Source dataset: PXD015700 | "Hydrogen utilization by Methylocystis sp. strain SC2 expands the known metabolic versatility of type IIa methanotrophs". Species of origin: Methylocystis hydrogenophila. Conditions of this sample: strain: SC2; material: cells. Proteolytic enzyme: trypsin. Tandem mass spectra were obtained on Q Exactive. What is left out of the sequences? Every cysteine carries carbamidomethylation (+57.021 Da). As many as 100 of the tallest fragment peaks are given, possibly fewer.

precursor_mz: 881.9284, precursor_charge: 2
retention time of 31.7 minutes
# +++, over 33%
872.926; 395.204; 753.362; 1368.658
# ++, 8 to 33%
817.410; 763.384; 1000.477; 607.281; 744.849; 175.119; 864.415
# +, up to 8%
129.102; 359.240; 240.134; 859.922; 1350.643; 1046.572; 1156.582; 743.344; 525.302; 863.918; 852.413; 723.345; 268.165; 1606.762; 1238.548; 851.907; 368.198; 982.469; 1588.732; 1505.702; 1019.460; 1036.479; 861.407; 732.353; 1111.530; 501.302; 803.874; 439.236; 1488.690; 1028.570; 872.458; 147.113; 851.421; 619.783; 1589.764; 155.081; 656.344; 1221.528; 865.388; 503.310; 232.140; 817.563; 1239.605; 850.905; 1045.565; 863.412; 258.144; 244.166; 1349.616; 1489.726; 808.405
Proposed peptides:
  EKPGIMAGTDRPDYGR (0.99)
Modified residues: none
Formula: C74H119N23O25S
Calculated monoisotopic mass: 1761.8468 Da
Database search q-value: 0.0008
Protein match: K(+)-insensitive pyrophosphate-energized proton pump (hppA, A0ABX6EN50)
Protein positions: 576-591
Neutral mass: 1761.842 Da
Order not shown by the fragments: P3-I5, G8-D10, P12-D13
Identified fragments:
mz,ion
155.081,PG internal
175.119,y(1)
232.140,y(2)
240.134,b(2)-H2O
258.144,b(2)
268.165,PGI internal
395.204,y(3)
525.302,b(5)
607.281,y(5)
619.783,y(11)²⁺
656.344,b(6)
744.849,y(14)-NH3²⁺
753.362,y(14)²⁺
763.384,y(6)
808.405,y(15)-H2O²⁺
817.410,y(15)²⁺
872.926,p-H2O²⁺
982.469,b(10)-H2O
1000.477,b(10)
1019.460,y(9)-NH3
1036.479,y(9)
1156.582,b(11)
1221.528,y(11)-NH3
1238.548,y(11)
1350.643,b(13)-H2O
1368.658,b(13)
1488.690,y(14)-NH3
1588.732,b(15)